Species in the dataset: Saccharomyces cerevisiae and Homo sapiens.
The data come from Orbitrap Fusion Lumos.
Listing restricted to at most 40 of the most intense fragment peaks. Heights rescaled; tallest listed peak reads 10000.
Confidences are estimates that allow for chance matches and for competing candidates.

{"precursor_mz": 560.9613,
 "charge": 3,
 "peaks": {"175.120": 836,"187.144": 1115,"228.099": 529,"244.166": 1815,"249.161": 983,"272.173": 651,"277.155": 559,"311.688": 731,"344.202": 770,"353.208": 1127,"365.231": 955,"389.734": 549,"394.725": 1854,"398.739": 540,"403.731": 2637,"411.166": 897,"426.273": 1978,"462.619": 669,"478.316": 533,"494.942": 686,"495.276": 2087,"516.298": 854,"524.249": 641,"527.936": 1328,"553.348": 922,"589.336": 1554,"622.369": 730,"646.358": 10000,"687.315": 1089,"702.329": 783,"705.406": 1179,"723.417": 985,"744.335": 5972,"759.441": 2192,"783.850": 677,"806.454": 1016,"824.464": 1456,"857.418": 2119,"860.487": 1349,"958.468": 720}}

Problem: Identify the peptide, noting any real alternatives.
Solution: HKVISGTTLGYLS(+79.97)PK [confident, 99%]

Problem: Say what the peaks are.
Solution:
  244.166 y_2
  411.166 y_3
  524.249 y_4
  687.315 y_5
  744.335 y_6
  857.418 y_7
  958.468 y_8
  365.231 b_3
  478.316 b_4
  622.369 b_6
  311.688 b_6 2+
  723.417 b_7
  824.464 b_8
  426.273 y_4-H3PO4
  589.336 y_5-H3PO4
  646.358 y_6-H3PO4
  759.441 y_7-H3PO4
  860.487 y_8-H3PO4
  705.406 b_7-H2O
  353.208 b_7-H2O 2+
  806.454 b_8-H2O
  403.731 b_8-H2O 2+
  249.161 int YL-CO
  277.155 int YL

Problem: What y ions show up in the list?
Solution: y2, y3, y4, y5, y6, y7 and y8.

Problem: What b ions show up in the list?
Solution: b3, b4, b6, b7 and b8.

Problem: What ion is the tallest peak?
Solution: m/z 646.358 is due to y_6-H3PO4, that is, the last 6 residues (GYLSPK), charge 1+ after loss of phosphoric acid.